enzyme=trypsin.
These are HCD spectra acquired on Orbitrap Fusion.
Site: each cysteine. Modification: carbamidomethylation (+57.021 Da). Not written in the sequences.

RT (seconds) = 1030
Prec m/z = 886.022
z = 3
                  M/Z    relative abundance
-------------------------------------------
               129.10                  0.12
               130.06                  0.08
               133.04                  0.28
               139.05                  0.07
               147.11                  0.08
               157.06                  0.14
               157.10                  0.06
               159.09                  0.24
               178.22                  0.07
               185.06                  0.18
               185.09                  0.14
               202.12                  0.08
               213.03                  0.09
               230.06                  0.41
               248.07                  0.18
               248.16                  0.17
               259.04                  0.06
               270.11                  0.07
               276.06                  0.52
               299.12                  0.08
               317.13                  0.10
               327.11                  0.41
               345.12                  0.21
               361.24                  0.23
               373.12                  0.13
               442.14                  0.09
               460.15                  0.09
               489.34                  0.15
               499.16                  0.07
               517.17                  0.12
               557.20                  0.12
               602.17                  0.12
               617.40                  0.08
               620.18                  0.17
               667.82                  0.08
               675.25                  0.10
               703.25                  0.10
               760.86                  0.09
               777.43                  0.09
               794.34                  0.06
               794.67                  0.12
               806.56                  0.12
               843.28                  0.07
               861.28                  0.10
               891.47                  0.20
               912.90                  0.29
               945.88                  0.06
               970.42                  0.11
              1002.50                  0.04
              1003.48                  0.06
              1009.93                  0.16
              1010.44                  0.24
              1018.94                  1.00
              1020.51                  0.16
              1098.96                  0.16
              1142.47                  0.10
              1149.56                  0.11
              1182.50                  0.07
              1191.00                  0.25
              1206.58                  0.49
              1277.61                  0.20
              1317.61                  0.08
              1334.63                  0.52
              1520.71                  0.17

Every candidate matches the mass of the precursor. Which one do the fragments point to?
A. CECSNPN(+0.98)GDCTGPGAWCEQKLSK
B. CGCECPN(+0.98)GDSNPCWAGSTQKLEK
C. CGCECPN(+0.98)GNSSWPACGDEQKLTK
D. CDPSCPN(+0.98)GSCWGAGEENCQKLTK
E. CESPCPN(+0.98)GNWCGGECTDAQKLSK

Chosen: D (CDPSCPN(+0.98)GSCWGAGEENCQKLTK). Matched b and y ions stand at 3 for A, 1 for B, 6 for C, 25 for D and 1 for E.

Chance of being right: 98%
Fragment assignments: 147.11 [y1 +K], 248.16 [y2 +T], 361.24 [y3 +L], 489.34 [y4 +K], 617.40 [y5 +Q], 777.43 [y6 +C], 891.47 [y7 +N], 1020.51 [y8 +E], 1149.56 [y9 +E], 1206.58 [y10 +G], 1277.61 [y11 +A], 1334.63 [y12 +G], 667.82 [y12^2+], 1520.71 [y13 +W], 760.86 [y13^2+], 912.90 [y16^2+ +GSC], 970.42 [y17^2+ +N(+0.98)], 1018.94 [y18^2+ +P], 1098.96 [y19^2+ +C], 1142.47 [y20^2+ +S], 1191.00 [y21^2+ +P], 794.34 [y21^3+], 276.06 [b2 +CD], 373.12 [b3 +P], 460.15 [b4 +S], 620.18 [b5 +C], 129.10 [y1-H2O], 1002.50 [y8-H2O], 1003.48 [y8-NH3], 1317.61 [y12-NH3], 1009.93 [y18-H2O^2+], 1010.44 [y18-NH3^2+], 1182.50 [y21-NH3^2+], 442.14 [b4-H2O], 602.17 [b5-H2O], 133.04 [a1], 248.07 [a2], 345.12 [a3], 157.10 [internal-PS-CO], 185.09 [internal-PS], 270.11 [internal-PN(+0.98)G], 517.17 [internal-PN(+0.98)GSC], 557.20 [internal-PSCPN(+0.98)], 703.25 [internal-PN(+0.98)GSCW], 159.09 [immonium W], 794.67 [y21^3+ 13C]